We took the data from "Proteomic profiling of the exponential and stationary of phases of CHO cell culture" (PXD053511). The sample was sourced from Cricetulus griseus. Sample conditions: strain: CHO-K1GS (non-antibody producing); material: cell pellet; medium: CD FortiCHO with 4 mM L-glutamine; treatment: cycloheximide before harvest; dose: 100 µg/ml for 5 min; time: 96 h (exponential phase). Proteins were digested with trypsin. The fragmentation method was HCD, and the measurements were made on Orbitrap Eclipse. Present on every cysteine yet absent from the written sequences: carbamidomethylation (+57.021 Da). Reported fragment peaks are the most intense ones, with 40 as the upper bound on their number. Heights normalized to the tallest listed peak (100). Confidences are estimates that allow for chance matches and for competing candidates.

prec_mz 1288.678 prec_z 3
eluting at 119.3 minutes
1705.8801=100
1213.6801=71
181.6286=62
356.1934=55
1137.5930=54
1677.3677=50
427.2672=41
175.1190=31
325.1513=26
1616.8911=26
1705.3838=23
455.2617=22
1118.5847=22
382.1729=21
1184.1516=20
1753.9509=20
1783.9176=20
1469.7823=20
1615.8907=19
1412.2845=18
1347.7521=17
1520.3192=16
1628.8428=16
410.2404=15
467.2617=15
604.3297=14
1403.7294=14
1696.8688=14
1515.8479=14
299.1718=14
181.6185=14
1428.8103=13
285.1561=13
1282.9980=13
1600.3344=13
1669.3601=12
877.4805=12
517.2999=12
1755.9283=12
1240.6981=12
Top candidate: GLQGVGPGCTDETLLSAIASALHTSTLPITGQLSAAVEK
Confidence in the match: 60%
Not ruled out: something else, probability 40%
Measured neutral mass: 3863.012 Da
Labelled peaks: 517.2999 y(5), 604.3297 y(6), 1213.6801 y(12), 1615.8907 y(16), 1705.3838 y(34)^2, 299.1718 b(3), 356.1934 b(4), 455.2617 b(5), 1696.8688 y(34)-NH3^2, 427.2672 a(5), 1282.9980 prec-NH3^3, 285.1561 int. QGV, 1616.8911 y(16) isotope